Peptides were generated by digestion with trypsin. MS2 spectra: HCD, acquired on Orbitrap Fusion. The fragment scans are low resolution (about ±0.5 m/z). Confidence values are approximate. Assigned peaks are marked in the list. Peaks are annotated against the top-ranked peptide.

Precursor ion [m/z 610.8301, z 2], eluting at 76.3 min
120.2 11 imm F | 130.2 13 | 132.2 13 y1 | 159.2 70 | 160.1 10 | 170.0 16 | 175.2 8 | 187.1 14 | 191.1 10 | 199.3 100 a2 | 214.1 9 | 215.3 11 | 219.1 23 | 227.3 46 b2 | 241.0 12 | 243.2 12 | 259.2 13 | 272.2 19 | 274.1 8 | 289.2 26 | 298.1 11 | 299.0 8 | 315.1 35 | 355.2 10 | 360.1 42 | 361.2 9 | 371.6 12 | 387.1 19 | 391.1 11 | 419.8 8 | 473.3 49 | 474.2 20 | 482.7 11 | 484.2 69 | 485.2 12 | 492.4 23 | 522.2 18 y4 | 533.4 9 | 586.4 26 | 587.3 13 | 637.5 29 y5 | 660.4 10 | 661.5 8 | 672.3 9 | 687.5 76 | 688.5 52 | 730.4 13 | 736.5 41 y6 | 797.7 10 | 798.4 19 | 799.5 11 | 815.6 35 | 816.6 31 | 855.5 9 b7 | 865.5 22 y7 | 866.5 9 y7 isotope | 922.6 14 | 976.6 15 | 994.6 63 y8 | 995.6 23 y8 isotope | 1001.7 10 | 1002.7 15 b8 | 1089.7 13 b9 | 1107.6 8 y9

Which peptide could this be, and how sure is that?
  LLEEVDRFSL [0.99]

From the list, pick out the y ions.
y1, y4, y5, y6, y7, y8 and y9.

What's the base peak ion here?
You are looking at a2 at m/z 199.3, which corresponds to the first 2 residues (LL), charge 1+, minus CO.

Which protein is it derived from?
Creatininase family protein (KEC54_12135, A0AAX3WMU4), residues 249 to 258; it is shared, with other genes numbering 2.

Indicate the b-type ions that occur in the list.
b2, b7, b8 and b9.